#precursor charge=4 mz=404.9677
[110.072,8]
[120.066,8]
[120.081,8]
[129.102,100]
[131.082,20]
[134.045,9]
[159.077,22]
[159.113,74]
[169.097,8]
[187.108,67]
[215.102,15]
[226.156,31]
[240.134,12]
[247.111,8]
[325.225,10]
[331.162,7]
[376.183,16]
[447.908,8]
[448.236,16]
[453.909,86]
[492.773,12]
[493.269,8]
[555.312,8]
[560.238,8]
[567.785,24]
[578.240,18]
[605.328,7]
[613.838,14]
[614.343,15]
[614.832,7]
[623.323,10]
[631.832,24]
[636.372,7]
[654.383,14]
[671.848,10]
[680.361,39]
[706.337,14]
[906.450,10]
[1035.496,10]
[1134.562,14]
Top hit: ASVPKVETVKSDNKD (near certain)
Mods: none | Calculated monoisotopic mass: 1615.8417 Da | Explained intensity: 69% | Source protein: Eukaryotic translation initiation factor 5 (EIF5, P55010) | Residues: 409-423 | Species: Homo sapiens | Measured neutral mass: 1615.842 Da | Stretches of unproven order: A1-S2, T8-V9, S11-D12, N13-K14
Assignments: 131.082 -> a2, 134.045 -> y1, 159.077 -> b2, 159.113 -> internal SV-CO, 169.097 -> internal SV-H2O, 187.108 -> internal SV, 226.156 -> internal PK, 240.134 -> b3-H2O, 325.225 -> internal VPK, 331.162 -> internal KSD, 376.183 -> y3, 453.909 -> y12+++, 555.312 -> b11-NH3++, 567.785 -> y10++, 578.240 -> y5, 623.323 -> y11-NH3++, 631.832 -> y11++, 654.383 -> internal PKVETV, 671.848 -> y12-NH3++, 680.361 -> y12++, 706.337 -> y6, 906.450 -> y8, 1035.496 -> y9, 1134.562 -> y10

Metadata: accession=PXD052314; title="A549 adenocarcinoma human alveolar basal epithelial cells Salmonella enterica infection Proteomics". Species in the dataset: Escherichia coli and Homo sapiens. The study asks whether proteasome-derived peptides act as antimicrobial defense peptides and how proteasome composition changes during bacterial infection. A549 lung epithelial cells were infected with Salmonella enterica for 1 or 4 hours in triplicate and analysed by whole-cell shotgun proteomics, peptidomics of proteasome-derived peptides (MAPP) and proteasome pull-down proteomics. Sample preparation did not include digestion with a protease. Instrument: Orbitrap Exploris 480; fragmentation: HCD.